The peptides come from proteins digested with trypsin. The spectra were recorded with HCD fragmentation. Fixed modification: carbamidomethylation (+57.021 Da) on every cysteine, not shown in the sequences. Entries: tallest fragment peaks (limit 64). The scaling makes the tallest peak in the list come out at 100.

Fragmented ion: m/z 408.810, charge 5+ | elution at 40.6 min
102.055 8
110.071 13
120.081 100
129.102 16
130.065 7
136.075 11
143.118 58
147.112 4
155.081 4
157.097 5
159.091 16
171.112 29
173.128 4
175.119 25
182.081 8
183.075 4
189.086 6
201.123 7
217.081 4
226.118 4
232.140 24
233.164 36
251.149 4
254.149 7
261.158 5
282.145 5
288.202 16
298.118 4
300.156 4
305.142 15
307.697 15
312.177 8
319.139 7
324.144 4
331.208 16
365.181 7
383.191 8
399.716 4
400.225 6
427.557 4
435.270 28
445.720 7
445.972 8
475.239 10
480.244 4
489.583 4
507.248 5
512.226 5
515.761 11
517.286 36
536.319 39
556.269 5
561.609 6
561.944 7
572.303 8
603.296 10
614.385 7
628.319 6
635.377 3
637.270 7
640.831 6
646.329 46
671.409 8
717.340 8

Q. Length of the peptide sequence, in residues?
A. 16 residues long.

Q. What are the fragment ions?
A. 102.055 immonium E, 110.071 immonium H, 120.081 immonium F, 136.075 immonium Y, 159.091 immonium W, 175.119 y1, 233.164 a2, 261.158 b2, 312.177 y2, 427.557 y10+++, 475.239 y3, 480.244 y7++, 489.583 y11+++, 507.248 y8-NH3++, 515.761 y8++, 561.609 y13+++, 561.944 y13+++ isotope, 572.303 y9++, 603.296 y4, 637.270 int PSEWH, 640.831 y10++, 717.340 y5

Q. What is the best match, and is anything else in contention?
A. FLPSEWHIANKNQYHR
Reliability: 0.99

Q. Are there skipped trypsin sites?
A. 1, on the C-terminal side of K11.

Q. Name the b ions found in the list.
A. b2.

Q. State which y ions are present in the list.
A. y1, y2, y3, y4, y5, y7, y8, y9, y10, y11 and y13.